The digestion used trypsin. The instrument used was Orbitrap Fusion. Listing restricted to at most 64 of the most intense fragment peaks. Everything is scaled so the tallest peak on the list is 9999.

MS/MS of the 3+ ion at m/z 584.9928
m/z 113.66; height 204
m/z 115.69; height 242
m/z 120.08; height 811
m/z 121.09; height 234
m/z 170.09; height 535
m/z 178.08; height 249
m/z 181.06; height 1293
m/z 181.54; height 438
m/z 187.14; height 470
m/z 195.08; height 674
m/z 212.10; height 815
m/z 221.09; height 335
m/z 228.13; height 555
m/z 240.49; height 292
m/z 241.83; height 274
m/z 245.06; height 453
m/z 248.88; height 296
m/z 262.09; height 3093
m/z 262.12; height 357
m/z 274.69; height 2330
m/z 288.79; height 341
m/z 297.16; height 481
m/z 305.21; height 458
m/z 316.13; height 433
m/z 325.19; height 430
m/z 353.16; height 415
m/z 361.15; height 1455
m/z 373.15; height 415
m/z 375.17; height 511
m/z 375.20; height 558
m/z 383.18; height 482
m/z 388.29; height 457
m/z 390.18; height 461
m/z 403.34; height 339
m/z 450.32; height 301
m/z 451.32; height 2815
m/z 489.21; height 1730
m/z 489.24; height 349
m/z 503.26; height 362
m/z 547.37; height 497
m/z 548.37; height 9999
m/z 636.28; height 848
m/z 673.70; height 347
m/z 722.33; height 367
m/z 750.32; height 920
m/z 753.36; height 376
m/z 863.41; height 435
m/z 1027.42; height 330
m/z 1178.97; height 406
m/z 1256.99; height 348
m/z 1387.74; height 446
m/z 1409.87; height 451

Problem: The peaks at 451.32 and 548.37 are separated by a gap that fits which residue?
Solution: A difference of 97.05 is observed; it matches proline (P), residue mass 97.05.

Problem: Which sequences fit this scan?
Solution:
1. NM(+15.99)VQFNLQTLPK(+304.21) [0.99]

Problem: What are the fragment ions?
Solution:
- 548.37: y2
- 262.09: b2
- 451.32: y1
- 274.69: y2^2
- 489.21: b4
- 361.15: b3
- 750.32: b6
- 636.28: b5
- 120.08: immonium F
- 375.20: internal VQF
- 228.13: internal VQ
- 375.17: internal M(+15.99)VQ
- 297.16: b3-64
- 390.18: internal QFN
- 305.21: whole tag
- 245.06: b2-17
- 863.41: b7
- 722.33: a6
- 503.26: internal QFNL
- 262.12: internal FN

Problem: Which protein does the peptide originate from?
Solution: Eukaryotic translation initiation factor 3 subunit D (Eif3d, O70194), residues 113 to 124.

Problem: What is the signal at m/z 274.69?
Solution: Peak m/z 274.69 -> y2^2: the last 2 residues (PK), charge 2+.